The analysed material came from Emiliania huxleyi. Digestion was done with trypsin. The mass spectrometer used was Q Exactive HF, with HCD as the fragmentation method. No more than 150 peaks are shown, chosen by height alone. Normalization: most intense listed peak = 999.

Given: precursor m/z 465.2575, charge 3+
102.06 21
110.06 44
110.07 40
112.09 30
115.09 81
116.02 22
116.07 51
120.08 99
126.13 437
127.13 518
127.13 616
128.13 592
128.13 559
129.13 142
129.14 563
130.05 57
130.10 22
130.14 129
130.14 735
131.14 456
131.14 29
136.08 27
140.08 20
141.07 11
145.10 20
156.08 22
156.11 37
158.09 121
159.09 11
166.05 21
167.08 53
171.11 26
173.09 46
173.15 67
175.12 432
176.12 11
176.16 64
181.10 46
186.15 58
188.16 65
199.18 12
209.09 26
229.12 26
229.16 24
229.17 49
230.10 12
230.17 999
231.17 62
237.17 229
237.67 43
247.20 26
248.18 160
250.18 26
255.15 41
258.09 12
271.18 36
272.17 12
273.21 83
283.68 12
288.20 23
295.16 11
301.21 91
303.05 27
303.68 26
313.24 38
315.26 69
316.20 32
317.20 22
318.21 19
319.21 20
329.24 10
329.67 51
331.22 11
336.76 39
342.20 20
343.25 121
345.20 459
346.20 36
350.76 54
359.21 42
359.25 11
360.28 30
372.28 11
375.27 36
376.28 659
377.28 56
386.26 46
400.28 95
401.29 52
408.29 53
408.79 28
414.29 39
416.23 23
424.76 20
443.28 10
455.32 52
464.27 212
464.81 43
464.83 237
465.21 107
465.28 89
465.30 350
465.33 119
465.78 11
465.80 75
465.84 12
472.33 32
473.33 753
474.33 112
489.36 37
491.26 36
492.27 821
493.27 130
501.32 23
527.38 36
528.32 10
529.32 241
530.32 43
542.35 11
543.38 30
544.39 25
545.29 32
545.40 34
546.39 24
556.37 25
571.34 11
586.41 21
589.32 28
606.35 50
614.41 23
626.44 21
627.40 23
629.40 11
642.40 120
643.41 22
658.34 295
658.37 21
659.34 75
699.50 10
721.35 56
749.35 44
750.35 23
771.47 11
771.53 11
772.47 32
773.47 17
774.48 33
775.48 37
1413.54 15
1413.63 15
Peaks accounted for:
376.28  y1
473.33  y2
237.17  y2^2
345.20  b1
492.27  b2
589.32  b3
749.35  b4
359.25  y1-NH3
455.32  y2-H2O
556.37  y3-H2O
627.40  y4-H2O
721.35  a4
120.08  imm F
230.17  intact tag
126.13  reporter ion
127.13  reporter ion
127.13  reporter ion
128.13  reporter ion
128.13  reporter ion
129.13  reporter ion
129.14  reporter ion
130.14  reporter ion
130.14  reporter ion
131.14  reporter ion
131.14  reporter ion
231.17  intact tag+i
237.67  y2^2+i
346.20  b1+i
377.28  y1+i
474.33  y2+i
493.27  b2+i
750.35  b4+i
Candidate: (+229.16)-DFPC(+57.02)ATPK(+229.16)
Certainty: very likely
Modifications: a TMT 6/10/11-plex tag on the N-terminus, carbamidomethylation on C4 and a TMT 6/10/11-plex tag on K8 | Error: +2.1 ppm | Bonds covered: 6 of 7 | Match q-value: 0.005 | From protein: sulfate adenylyltransferase (EMIHUDRAFT_415495, R1DAZ7) | Protein's organism: Emiliania huxleyi | Measured neutral mass: 1392.751 Da | Order taken from the database: A5-T6